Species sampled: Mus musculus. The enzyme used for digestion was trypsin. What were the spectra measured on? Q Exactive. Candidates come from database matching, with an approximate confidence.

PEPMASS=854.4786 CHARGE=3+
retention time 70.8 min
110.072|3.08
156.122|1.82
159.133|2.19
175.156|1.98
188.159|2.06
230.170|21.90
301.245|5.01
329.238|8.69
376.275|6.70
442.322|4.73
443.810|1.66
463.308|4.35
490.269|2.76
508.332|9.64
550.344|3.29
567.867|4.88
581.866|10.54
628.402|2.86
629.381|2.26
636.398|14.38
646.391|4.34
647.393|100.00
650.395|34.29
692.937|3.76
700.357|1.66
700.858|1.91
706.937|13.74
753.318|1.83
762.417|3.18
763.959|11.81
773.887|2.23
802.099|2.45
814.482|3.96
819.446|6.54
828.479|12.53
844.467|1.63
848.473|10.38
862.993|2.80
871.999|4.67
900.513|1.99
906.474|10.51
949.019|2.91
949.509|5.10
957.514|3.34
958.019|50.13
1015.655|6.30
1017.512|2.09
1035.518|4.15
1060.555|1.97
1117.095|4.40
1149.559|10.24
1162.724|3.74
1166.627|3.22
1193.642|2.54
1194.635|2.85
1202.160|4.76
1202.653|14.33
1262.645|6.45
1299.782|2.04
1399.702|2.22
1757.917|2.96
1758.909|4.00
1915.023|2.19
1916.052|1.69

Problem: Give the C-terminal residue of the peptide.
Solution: Lysine, written K.

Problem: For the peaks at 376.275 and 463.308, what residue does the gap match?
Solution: Taking the difference yields 87.033, in agreement with serine (S), residue mass 87.032.

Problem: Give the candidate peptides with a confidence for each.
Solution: [TMT6plex]-VLSK[TMT6plex]EFHLNESGDPSSK[TMT6plex] 99%

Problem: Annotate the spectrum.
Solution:
* 110.072 = H immonium
* 230.170 = tag ion
* 301.245 = a1
* 329.238 = b1
* 376.275 = y1
* 442.322 = b2
* 443.810 = b4^2
* 463.308 = y2
* 508.332 = b5^2
* 550.344 = y3
* 581.866 = b6^2
* 629.381 = y4-18
* 647.393 = y4
* 650.395 = b7^2
* 700.357 = y11^2
* 700.858 = y11^2 iso1
* 706.937 = b8^2
* 762.417 = y5
* 763.959 = b9^2
* 773.887 = y12^2
* 819.446 = y6
* 828.479 = b10^2
* 848.473 = p-18^3
* 862.993 = b11-18^2
* 871.999 = b11^2
* 900.513 = b12^2
* 906.474 = y7
* 949.019 = b13-18^2
* 949.509 = b13-17^2
* 958.019 = b13^2
* 1015.655 = b5
* 1017.512 = y8-18
* 1035.518 = y8
* 1060.555 = y15^2
* 1117.095 = y16^2
* 1149.559 = y9
* 1162.724 = b6
* 1262.645 = y10
* 1299.782 = b7
* 1399.702 = y11
* 1915.023 = b13

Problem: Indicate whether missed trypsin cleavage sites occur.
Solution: 1, on the C-terminal side of K4.

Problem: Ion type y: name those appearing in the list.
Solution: y1, y2, y3, y4, y5, y6, y7, y8, y9, y10, y11, y12, y15 and y16.